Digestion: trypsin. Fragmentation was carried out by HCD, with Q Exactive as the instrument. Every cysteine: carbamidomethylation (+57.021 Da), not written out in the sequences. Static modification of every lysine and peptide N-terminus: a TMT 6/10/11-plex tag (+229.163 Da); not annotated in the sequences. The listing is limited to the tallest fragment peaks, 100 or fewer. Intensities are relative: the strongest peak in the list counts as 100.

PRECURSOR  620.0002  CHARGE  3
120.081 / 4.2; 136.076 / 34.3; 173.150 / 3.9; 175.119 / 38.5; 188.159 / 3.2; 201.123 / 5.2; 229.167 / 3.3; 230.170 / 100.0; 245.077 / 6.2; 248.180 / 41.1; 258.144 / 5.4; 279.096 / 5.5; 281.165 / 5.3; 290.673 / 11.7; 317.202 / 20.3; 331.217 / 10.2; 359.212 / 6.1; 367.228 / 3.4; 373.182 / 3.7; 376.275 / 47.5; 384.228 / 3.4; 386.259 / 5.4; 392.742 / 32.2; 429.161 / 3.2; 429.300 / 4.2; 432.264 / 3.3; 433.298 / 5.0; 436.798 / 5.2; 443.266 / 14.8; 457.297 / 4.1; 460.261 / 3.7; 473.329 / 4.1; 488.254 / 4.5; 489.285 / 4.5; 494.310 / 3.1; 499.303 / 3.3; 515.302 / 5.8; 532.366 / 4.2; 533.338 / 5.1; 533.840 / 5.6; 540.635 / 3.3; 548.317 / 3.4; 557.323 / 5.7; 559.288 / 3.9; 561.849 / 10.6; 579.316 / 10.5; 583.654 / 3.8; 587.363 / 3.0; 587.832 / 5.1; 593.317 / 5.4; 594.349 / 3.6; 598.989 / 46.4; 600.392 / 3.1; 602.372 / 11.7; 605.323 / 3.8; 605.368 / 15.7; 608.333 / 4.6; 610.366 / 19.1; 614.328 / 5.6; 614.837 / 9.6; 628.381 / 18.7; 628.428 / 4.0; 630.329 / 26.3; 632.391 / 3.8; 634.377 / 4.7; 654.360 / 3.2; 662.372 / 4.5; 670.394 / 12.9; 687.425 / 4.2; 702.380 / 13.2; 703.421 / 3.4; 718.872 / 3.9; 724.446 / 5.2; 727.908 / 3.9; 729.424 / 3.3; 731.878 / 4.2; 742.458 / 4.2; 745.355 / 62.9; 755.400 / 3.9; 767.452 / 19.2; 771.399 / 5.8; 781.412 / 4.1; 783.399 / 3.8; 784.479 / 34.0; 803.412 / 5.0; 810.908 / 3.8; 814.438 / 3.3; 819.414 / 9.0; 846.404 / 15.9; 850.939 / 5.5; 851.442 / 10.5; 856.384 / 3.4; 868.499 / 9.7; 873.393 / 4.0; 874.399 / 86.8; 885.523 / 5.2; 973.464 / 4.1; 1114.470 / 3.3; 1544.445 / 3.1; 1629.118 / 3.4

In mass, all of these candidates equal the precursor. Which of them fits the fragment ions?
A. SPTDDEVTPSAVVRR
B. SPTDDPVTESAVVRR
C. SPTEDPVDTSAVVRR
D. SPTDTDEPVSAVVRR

A, i.e. SPTDDEVTPSAVVRR.

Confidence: very strong
Marked peaks:
intact tag 230.170
b6 874.399
b5 745.355
y1 175.119
y7 784.479
y7++ 392.742
b4 630.329
b1 317.202
y7-NH3 767.452
PSAVVR internal 610.366
a6 846.404
y8++ 443.266
y6-NH3 670.394
y2 331.217
y8-NH3 868.499
y11++ 614.837
y14++ 771.399
b3 515.302
y10++ 557.323
prec-NH3+++ 614.328
a2 386.259
SAV internal 258.144
y8 885.523
y6 687.425
b7 973.464
y7-NH3++ 384.228
b6-H2O 856.384
y10-H2O++ 548.317
PTDD internal 429.161
y5 600.392